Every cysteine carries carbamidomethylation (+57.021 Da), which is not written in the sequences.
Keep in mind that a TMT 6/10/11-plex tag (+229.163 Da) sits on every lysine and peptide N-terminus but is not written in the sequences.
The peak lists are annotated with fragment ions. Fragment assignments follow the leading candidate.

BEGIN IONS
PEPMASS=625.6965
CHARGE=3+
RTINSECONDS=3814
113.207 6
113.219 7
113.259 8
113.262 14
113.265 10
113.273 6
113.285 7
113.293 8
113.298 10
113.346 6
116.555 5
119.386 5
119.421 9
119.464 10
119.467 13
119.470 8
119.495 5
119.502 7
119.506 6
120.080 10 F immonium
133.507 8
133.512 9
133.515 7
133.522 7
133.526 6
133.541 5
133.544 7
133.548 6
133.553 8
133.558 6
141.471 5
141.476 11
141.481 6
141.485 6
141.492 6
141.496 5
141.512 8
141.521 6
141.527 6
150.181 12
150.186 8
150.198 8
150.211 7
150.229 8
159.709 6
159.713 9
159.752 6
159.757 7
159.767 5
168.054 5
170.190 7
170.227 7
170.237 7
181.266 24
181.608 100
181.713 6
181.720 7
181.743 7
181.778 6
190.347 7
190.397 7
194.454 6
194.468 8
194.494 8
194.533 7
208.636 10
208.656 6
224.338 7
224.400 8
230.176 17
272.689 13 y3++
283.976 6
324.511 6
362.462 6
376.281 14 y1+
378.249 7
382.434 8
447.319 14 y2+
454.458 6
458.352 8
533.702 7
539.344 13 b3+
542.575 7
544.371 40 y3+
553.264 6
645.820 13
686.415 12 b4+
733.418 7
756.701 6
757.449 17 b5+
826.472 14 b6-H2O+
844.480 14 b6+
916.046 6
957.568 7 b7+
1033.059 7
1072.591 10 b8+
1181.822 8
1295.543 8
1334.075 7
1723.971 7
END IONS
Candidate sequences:
  E(-h2o)VVFASIDTGTPAK 0.85
Chemical formula: C80[13C]8H141N17[15N]2O25
Calculated mass: 1874.0555 Da
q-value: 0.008
From protein: 4-deoxy-L-threo-5-hexosulose-uronate ketol-isomerase (kduI, Q8X6I8)
Protein positions: 112-125
Neutral mass: 1874.068 Da
Residues whose order the peaks leave open: E1-V3, T9-T11

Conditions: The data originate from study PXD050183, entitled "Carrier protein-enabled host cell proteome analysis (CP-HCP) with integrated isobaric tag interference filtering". Taxonomy: Escherichia coli. The sample: strain: DH5-alpha; material: cell lysate digest; medium: LB broth. The peptides result from digestion with trypsin. The mass spectrometer used was Orbitrap Fusion, with HCD as the fragmentation method.